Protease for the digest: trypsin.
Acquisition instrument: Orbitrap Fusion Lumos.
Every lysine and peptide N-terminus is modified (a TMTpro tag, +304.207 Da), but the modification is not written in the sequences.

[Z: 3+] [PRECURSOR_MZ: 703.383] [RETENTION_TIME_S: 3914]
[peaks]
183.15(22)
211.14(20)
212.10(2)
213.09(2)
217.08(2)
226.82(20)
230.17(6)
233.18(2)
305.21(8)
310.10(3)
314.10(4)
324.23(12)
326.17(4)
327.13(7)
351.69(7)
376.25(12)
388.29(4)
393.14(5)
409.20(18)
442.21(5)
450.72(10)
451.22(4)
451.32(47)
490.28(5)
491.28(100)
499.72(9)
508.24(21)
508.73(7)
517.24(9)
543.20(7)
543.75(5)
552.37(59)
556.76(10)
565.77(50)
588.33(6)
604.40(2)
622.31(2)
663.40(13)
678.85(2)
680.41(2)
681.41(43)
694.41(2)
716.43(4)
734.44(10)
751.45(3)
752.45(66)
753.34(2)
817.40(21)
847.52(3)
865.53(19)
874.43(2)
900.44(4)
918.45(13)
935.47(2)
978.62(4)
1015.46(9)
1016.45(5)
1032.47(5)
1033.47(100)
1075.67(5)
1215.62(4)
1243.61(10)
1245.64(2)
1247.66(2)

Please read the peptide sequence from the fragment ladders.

Precursor: m/z 703.383; charge: 3+; neutral mass: 2107.127 Da.

y series from the C-terminal end, starting value H2O + H+ (19.018):
y1 451.32: +432.30 = K(+304.21)
y2 552.37: +101.05 = T
y3 681.41: +129.04 = E
y4 752.45: +71.04 = A
y5 865.53: +113.08 = L/I
y6 978.62: +113.09 = L/I
y7 1075.67: +97.05 = P
Last y ion to MH+: 1032.46 = a gap, not read here

For the b series, read from the N-terminus and start from a proton (1.007):
b1 376.25: +375.24 = A with the terminal +304.21
b2 491.28: +115.03 = D
b3 588.33: +97.05 = P
b5 817.40: +229.07 = possibly D + N
b6 918.45: +101.05 = T
b7 1033.47: +115.02 = D
b9 1243.61: +210.14 = possibly L/I + P

Reading, N- to C-terminus: ADP[229.07]TDPLLAETK (unresolved stretches are given as masses). L = Leu or Ile.

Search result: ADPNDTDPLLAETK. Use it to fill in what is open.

ND accounts for the 229.07 gap (calc. 229.070).
The whole peptide comes to 2107.129 Da, against 2107.127 measured.

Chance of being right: 99%
Explained peaks: [(1033.47, "b(7)"), (491.28, "b(2)"), (752.45, "y(4)"), (552.37, "y(2)"), (451.32, "y(1)"), (681.41, "y(3)"), (183.15, "int(PL-CO)"), (817.40, "b(5)"), (211.14, "int(PL)"), (865.53, "y(5)"), (663.40, "y(3)-H2O"), (918.45, "b(6)"), (376.25, "b(1)"), (324.23, "int(PLL)"), (1243.61, "b(9)"), (734.44, "y(4)-H2O"), (1015.46, "b(7)-H2O"), (305.21, "cleaved tag"), (327.13, "int(DPN)"), (543.20, "int(PNDTD)"), (588.33, "b(3)"), (1075.67, "y(7)"), (1016.45, "b(7)-NH3"), (1215.62, "a(9)"), (900.44, "b(6)-H2O"), (326.17, "int(DPL)"), (978.62, "y(6)"), (847.52, "y(5)-H2O"), (212.10, "int(PN)"), (213.09, "int(DP)"), (217.08, "int(DT)")]